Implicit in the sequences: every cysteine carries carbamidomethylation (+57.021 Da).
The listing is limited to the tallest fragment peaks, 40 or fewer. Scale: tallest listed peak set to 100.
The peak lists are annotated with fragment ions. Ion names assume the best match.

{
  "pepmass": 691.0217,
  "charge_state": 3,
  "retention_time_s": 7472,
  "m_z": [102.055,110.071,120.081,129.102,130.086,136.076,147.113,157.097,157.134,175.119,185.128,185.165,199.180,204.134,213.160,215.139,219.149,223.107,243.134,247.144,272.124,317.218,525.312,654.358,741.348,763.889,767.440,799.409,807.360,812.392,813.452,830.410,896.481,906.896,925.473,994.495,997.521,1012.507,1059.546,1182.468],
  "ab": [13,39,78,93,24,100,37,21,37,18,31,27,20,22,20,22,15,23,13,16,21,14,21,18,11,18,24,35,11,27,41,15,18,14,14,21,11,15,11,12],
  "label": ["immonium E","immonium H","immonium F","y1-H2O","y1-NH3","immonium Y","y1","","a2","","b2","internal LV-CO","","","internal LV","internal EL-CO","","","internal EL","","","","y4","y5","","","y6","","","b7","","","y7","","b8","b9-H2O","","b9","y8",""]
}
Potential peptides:
* ALVEHFDISYELEHQIK [very strong, 99%]
Elemental formula: C95H143N23O29
Bonds covered: 9 of 16
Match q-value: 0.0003
Precursor neutral mass: 2070.043 Da
Order not fixed by the main ion series: A1-L2, V3-D7, H14-I16

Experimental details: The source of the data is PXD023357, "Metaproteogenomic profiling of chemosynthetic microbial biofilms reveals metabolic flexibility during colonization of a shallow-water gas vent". Recorded for this sample: organism: microbial mat metagenome (Epsilon- and Gammaproteobacteria); material: filamentous microbial biofilm; setting: shallow-water marine gas vent, about 3 m depth; extract: total protein, Laemmli buffer and urea, in-gel trypsin digest; method: label-free nanoLC-MS/MS, C18, Q Exactive HF, data-dependent acquisition. Protein cleavage by trypsin.